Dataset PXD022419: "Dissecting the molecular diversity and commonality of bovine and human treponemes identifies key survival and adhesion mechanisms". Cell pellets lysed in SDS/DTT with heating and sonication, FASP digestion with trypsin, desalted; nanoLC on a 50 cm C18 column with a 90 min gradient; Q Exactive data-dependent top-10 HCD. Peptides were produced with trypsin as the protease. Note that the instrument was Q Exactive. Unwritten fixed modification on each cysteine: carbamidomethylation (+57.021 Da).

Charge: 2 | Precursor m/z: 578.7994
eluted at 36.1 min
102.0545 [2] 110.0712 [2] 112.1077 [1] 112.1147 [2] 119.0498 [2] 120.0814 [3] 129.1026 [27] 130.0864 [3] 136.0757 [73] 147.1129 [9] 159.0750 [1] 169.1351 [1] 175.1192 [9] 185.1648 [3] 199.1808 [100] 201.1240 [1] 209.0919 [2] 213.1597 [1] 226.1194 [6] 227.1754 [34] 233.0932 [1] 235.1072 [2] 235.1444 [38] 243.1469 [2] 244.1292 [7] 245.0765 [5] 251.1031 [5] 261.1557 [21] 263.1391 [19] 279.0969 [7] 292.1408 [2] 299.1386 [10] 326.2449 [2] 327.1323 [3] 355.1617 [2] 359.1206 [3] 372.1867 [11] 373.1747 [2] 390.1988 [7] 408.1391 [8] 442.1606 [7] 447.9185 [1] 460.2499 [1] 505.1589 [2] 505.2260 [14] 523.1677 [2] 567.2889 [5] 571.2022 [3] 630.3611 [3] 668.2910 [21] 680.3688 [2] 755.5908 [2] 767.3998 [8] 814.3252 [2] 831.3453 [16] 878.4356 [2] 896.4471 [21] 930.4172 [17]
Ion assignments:
| m/z | ion |
|---|---|
| 147.1129 | y1 |
| 261.1557 | y2 |
| 390.1988 | y3 |
| 505.2260 | y4 |
| 668.2910 | y5 |
| 831.3453 | y6 |
| 930.4172 | y7 |
| 227.1754 | b2 |
| 326.2449 | b3 |
| 767.3998 | b6 |
| 896.4471 | b7 |
| 129.1026 | y1-H2O |
| 130.0864 | y1-NH3 |
| 243.1469 | y2-H2O |
| 244.1292 | y2-NH3 |
| 372.1867 | y3-H2O |
| 373.1747 | y3-NH3 |
| 814.3252 | y6-NH3 |
| 878.4356 | b7-H2O |
| 199.1808 | a2 |
| 185.1648 | int. IV-CO |
| 213.1597 | int. IV |
| 235.1444 | int. VY-CO |
| 245.0765 | int. DE |
| 251.1031 | int. YD-CO |
| 263.1391 | int. VY |
| 279.0969 | int. YD |
| 299.1386 | int. YY-CO |
| 327.1323 | int. YY |
| 359.1206 | int. DEN |
| 408.1391 | int. YDE |
| 442.1606 | int. YYD |
| 571.2022 | int. YYDE |
| 102.0545 | immonium E |
| 136.0757 | immonium Y |
Candidate peptides:
1. LIVYYDENK	firm, 99%
Mods: none
Calculated monoisotopic mass: 1155.5812 Da
Error: +2.6 ppm
Bond coverage: 7 of 8
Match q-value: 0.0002
Protein: Transketolase (tkt, S6A4J8)